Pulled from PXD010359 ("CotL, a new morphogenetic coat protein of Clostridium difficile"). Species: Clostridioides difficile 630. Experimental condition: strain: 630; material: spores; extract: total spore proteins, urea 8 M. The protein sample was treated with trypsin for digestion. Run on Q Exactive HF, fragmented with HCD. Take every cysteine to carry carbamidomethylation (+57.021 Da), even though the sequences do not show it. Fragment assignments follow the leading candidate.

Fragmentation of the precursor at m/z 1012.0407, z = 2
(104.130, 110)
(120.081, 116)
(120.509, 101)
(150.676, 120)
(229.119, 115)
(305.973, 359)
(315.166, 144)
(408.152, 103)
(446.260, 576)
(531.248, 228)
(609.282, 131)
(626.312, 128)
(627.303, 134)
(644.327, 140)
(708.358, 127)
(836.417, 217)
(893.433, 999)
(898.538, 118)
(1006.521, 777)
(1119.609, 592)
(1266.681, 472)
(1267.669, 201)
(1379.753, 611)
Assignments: 120.081 = imm(F) | 229.119 = b(2) | 315.166 = internal TNV | 446.260 = y(4) | 626.312 = b(6)-H2O | 627.303 = b(6)-NH3 | 644.327 = b(6) | 708.358 = y(6) | 836.417 = y(8) | 893.433 = y(9) | 1006.521 = y(10) | 1119.609 = y(11) | 1266.681 = y(12) | 1379.753 = y(13)
Plausible peptides:
#1 IDTTNVLFILGGAFDGLEK [confident]
Modified residues: none; Chemical formula: C93H147N21O29; Calculated monoisotopic mass: 2022.0674 Da; Explained intensity: 78%; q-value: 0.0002; From protein: ATP-dependent Clp protease ATP-binding subunit ClpX (clpX, Q180E8); Position in protein: 235-253; Protein's organism: Clostridioides difficile; Measured neutral mass: 2022.067 Da; Order not fixed by the main ion series: I1-D2, T3-V6, G12-A13, F14-D15, G16-K19